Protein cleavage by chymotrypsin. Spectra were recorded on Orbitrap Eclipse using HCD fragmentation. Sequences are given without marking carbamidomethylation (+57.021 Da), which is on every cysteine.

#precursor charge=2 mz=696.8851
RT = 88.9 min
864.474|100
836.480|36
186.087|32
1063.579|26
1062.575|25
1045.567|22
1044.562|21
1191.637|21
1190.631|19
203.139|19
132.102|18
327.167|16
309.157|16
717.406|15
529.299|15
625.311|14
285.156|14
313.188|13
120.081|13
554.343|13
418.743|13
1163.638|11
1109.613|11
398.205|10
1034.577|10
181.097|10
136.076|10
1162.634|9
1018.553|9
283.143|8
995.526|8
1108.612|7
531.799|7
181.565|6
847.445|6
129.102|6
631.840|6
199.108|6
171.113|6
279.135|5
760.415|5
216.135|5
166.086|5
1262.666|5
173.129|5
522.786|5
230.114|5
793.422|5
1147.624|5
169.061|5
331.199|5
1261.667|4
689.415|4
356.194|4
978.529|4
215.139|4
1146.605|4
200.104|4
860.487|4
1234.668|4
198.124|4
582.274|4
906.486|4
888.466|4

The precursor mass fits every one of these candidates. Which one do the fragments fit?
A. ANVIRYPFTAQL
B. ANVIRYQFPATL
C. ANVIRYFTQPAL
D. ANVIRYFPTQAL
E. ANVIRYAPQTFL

Option D.

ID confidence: near certain
Interpreted peaks: b7 (864.474) | a7 (836.480) | b2 (186.087) | b9 isotope (1063.579) | b9 (1062.575) | b9-H2O isotope (1045.567) | b9-H2O (1044.562) | b10 isotope (1191.637) | b10 (1190.631) | y2 (203.139) | y1 (132.102) | PTQ internal (327.167) | PTQ-H2O internal (309.157) | b6 (717.406) | y5 (529.299) | b3 (285.156) | y3-H2O (313.188) | imm F (120.081) | b5 (554.343) | a10 isotope (1163.638) | PTQA internal (398.205) | a9 (1034.577) | PT-H2O internal (181.097) | imm Y (136.076) | a10 (1162.634) | y8 (995.526) | y9 (1108.612) | b7-NH3 (847.445) | PT internal (199.108) | PT-CO internal (171.113) | b11 isotope (1262.666) | b9-H2O(2+) (522.786) | TQ internal (230.114) | b2-NH3 (169.061) | y3 (331.199) | b11 (1261.667) | a6 (689.415) | QA internal (200.104)